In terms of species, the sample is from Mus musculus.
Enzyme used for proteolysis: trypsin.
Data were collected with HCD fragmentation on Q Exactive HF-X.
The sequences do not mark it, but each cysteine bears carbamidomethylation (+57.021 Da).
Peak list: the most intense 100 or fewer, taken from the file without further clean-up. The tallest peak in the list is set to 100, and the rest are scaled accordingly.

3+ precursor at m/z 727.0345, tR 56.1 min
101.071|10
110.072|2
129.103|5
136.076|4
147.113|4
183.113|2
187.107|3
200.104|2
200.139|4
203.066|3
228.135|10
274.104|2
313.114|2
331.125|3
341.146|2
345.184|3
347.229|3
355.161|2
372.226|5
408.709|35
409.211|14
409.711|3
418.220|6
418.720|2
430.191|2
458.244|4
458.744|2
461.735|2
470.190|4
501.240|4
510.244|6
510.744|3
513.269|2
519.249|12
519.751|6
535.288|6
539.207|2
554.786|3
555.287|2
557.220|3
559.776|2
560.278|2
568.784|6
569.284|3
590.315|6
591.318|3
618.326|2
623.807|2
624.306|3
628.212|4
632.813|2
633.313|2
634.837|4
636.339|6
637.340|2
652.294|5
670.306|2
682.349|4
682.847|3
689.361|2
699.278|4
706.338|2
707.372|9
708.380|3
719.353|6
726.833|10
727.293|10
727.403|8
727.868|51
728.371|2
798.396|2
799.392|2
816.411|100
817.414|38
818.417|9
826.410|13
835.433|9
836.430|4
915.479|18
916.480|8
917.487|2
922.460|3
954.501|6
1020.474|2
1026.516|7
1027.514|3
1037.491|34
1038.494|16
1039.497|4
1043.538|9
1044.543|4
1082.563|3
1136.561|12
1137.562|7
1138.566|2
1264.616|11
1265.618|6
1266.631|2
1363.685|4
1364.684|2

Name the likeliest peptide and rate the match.
KGSVYTAQSDVQVPENESIK (secure, 99%)

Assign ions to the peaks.
y1 147.11; y3 347.23; y5 590.32; y6 719.35; y7 816.41; y7++ 408.71; y8 915.48; y8++ 458.24; y9 1043.54; b4 372.23; b5 535.29; b6 636.34; b7 707.37; b8 835.43; b8++ 418.22; b9 922.46; b9++ 461.74; b10 1037.49; b10++ 519.25; b11 1136.56; b11++ 568.78; b12 1264.62; b12++ 632.81; b13 1363.69; b13++ 682.35; y1-H2O 129.10; y7-H2O 798.40; y9-NH3 1026.52; y9-H2O++ 513.27; b6-H2O 618.33; b7-H2O 689.36; b7-H2O++ 345.18; b10-H2O++ 510.24; b11-H2O++ 559.78; b12-H2O++ 623.81; int SV 187.11; int AQ 200.10; int VQ-CO 200.14; int SD 203.07; int VQ 228.14; int QSD-H2O 313.11; int QSD 331.13; int PEN 341.15; int QSDV 430.19; int PENE 470.19; int PENES 557.22; int PENESI 670.31; immonium Q 101.07; immonium Y 136.08; y7++ iso1 409.21; y7++ iso2 409.71; b8++ iso1 418.72; y8++ iso1 458.74; b10-H2O++ iso1 510.74; b10++ iso1 519.75; b11-H2O++ iso1 560.28; b11++ iso1 569.28; y5 iso1 591.32; b12-H2O++ iso1 624.31; b12++ iso1 633.31; b6 iso1 637.34; b13++ iso1 682.85; b7 iso1 708.38; y7 iso1 817.41; y7 iso2 818.42; b8 iso1 836.43; y8 iso1 916.48; y8 iso2 917.49; y9-NH3 iso1 1027.51; b10 iso1 1038.49; b10 iso2 1039.50; y9 iso1 1044.54; b11 iso1 1137.56; b11 iso2 1138.57; b12 iso1 1265.62; b12 iso2 1266.63; b13 iso1 1364.68

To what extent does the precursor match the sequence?
The computed m/z is 727.0341; the error is therefore +0.6 ppm.